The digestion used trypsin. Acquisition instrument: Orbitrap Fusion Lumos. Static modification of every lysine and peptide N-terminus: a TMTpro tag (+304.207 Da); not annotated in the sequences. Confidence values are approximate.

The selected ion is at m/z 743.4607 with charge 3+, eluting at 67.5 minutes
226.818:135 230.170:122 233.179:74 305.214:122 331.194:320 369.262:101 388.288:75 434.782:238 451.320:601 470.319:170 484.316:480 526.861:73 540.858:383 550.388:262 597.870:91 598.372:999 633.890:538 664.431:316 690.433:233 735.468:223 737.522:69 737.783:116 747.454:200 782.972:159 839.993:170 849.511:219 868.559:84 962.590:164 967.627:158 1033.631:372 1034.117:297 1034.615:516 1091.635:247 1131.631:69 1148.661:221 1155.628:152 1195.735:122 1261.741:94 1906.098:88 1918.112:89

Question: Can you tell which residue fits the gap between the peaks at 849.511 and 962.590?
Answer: The distance between the peaks is 113.079, which fits the residue mass of leucine or isoleucine (L/I), 113.084.

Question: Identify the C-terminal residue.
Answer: Lysine, K.

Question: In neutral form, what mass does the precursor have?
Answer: It is 2227.360 Da, since (m/z − 1.00728) × 3 gives that value.

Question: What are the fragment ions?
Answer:
305.21  intact tag
369.26  b1²⁺
434.78  b2²⁺
451.32  y1
484.32  b3²⁺
540.86  b4²⁺
550.39  y2
598.37  b5²⁺
633.89  b6²⁺
664.43  y3
690.43  b7²⁺
735.47  y4
737.52  b1
737.78  prec-NH3³⁺
747.45  b8²⁺
782.97  b9²⁺
839.99  b10²⁺
849.51  y5
868.56  b2
962.59  y6
967.63  b3
1033.63  y7
1131.63  y8-NH3
1148.66  y8
1195.74  b5
1261.74  y9

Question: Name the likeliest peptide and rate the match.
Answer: KMVIN[Deamidated]ALNANVK
Est. probability: 0.99
Alternatives: none close

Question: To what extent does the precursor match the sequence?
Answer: A theoretical m/z of 743.4587 puts the error at +2.6 ppm.

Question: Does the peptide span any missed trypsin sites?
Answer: 1 altogether: after K1.